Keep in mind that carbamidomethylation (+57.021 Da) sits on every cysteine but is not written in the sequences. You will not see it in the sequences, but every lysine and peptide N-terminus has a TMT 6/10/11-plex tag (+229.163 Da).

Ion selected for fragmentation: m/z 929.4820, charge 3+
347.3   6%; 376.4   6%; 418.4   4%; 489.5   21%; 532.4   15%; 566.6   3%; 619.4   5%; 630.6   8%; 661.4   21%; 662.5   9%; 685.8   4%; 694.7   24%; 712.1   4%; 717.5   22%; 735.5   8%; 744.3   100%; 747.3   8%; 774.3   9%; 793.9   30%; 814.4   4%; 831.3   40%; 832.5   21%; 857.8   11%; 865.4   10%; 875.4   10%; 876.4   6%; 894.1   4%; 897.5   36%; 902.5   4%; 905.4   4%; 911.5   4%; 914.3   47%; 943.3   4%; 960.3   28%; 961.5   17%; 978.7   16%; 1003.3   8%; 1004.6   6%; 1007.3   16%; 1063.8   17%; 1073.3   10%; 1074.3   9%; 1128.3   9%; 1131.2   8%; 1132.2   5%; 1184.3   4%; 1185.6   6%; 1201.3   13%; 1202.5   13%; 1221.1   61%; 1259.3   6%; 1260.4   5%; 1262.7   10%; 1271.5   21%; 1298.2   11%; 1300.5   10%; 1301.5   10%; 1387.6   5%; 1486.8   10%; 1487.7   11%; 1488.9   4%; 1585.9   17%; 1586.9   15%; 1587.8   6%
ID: M(ox)ELQQQQQQVVQLEGLENATAR (confidence 99%)
Elemental formula: C113[13C]4H197N34[15N]O41S | Theoretical neutral mass: 2785.4231 Da | Mass error: +0.4 ppm | Matched intensity: 67% | Cleavages seen: 16 of 21 | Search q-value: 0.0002 | Protein's organism: Homo sapiens | Residues the ladder does not order: M1-L3, A21-R22
Explained peaks:
347.3   6% <y3>; 376.4   6% <?>; 418.4   4% <y4>; 489.5   21% <?>; 532.4   15% <y5>; 566.6   3% <?>; 619.4   5% <b3>; 630.6   8% <?>; 661.4   21% <y6>; 662.5   9% <y6 isotope>; 685.8   4% <?>; 694.7   24% <?>; 712.1   4% <?>; 717.5   22% <?>; 735.5   8% <?>; 744.3   100% <b10++>; 747.3   8% <b4>; 774.3   9% <y7>; 793.9   30% <b11++>; 814.4   4% <y8-NH3>; 831.3   40% <y8>; 832.5   21% <y8 isotope>; 857.8   11% <b12++>; 865.4   10% <?>; 875.4   10% <b5>; 876.4   6% <b5 isotope>; 894.1   4% <?>; 897.5   36% <?>; 902.5   4% <?>; 905.4   4% <?>; 911.5   4% <?>; 914.3   47% <b13++>; 943.3   4% <?>; 960.3   28% <y9>; 961.5   17% <?>; 978.7   16% <b14++>; 1003.3   8% <b6>; 1004.6   6% <?>; 1007.3   16% <b15++>; 1063.8   17% <b16++>; 1073.3   10% <?>; 1074.3   9% <?>; 1128.3   9% <b17++>; 1131.2   8% <?>; 1132.2   5% <?>; 1184.3   4% <?>; 1185.6   6% <?>; 1201.3   13% <?>; 1202.5   13% <?>; 1221.1   61% <b19++>; 1259.3   6% <?>; 1260.4   5% <?>; 1262.7   10% <?>; 1271.5   21% <b20++>; 1298.2   11% <?>; 1300.5   10% <y12>; 1301.5   10% <y12 isotope>; 1387.6   5% <b9>; 1486.8   10% <b10>; 1487.7   11% <b10 isotope>; 1488.9   4% <?>; 1585.9   17% <b11>; 1586.9   15% <b11 isotope>; 1587.8   6% <?>

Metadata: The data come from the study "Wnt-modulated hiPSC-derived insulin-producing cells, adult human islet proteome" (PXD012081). The sample material stems from Homo sapiens. Conditions of this sample: run type: fraction series; material: hiPSC-derived pancreatic endocrine cells and adult pancreatic islets (mixed in TMT pool); extract: basic pH reversed-phase peptide fraction. The peptides result from digestion with trypsin. Tandem mass spectra were obtained on Orbitrap Fusion by means of CID fragmentation. MS2 resolution: low (0.5 m/z tolerance).